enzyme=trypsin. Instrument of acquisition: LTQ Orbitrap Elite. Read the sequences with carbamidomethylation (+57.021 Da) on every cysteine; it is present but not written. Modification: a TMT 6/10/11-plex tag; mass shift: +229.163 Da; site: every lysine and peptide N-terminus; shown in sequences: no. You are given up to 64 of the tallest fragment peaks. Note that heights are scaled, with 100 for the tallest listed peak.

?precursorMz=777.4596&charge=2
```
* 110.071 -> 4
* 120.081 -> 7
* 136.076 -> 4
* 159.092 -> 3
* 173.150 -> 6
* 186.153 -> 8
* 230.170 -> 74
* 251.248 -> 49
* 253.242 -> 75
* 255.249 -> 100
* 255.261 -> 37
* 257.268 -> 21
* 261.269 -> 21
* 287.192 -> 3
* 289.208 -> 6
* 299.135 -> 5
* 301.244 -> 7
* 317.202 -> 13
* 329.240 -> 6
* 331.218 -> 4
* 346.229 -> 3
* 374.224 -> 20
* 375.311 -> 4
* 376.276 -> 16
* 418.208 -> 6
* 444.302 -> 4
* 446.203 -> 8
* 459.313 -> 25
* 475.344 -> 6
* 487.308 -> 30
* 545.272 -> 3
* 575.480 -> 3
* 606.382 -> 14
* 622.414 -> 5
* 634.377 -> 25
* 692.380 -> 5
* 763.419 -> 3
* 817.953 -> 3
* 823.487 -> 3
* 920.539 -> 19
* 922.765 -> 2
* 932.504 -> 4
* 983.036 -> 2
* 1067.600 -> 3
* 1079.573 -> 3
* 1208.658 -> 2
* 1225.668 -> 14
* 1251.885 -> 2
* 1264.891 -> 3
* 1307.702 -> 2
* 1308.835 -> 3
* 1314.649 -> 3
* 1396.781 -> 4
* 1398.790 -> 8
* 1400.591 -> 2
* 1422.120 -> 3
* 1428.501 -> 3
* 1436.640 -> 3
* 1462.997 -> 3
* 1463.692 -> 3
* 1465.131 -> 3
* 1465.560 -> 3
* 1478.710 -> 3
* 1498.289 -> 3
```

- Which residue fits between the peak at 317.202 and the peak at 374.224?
  The match is glycine (G): gap 57.022, residue mass 57.021.

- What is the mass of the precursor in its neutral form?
  The neutral mass is 1552.905 Da, from (m/z − 1.00728) × 2.

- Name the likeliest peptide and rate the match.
  SGLFPSNFVK 99%

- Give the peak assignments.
  imm(F) at 120.081 | intact tag at 230.170 | a1 at 289.208 | int PSN at 299.135 | b1 at 317.202 | a2 at 346.229 | b2 at 374.224 | y1 at 376.276 | int FPSN at 446.203 | a3 at 459.313 | y2 at 475.344 | b3 at 487.308 | int PSNFV at 545.272 | a4 at 606.382 | y3 at 622.414 | b4 at 634.377 | y5 at 823.487 | y6 at 920.539 | b7 at 932.504 | y7 at 1067.600 | b8 at 1079.573

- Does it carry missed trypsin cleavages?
  None present.

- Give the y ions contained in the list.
  y1, y2, y3, y5, y6 and y7.